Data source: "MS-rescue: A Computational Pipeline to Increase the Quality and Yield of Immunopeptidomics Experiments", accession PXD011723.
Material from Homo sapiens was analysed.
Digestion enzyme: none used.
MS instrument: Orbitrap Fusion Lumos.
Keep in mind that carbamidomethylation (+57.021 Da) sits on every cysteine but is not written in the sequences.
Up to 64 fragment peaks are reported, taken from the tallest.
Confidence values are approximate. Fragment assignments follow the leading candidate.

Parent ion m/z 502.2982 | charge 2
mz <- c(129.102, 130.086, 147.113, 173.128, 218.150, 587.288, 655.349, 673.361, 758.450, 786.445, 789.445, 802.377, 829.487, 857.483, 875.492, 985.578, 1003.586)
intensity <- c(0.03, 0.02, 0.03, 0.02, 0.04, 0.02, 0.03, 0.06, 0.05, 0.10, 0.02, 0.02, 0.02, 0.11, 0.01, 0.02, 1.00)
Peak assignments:
* 147.113 = y1+
* 218.150 = y2+
* 875.492 = y8+
* 673.361 = b6+
* 786.445 = b7+
* 857.483 = b8+
* 129.102 = y1-H2O+
* 130.086 = y1-NH3+
* 655.349 = b6-H2O+
* 758.450 = a7+
* 829.487 = a8+
* 1003.586 = prec+
Assignment: KRTDATIAK (good, 85%); SLRQSTIAK (speculative, 5%)
Different peptides fit this precursor.
Modifications: none
Chemical formula: C42H78N14O14
Calculated mass: 1002.5822 Da
Precursor error: -0.3 ppm
Stretches of unproven order: R2-T6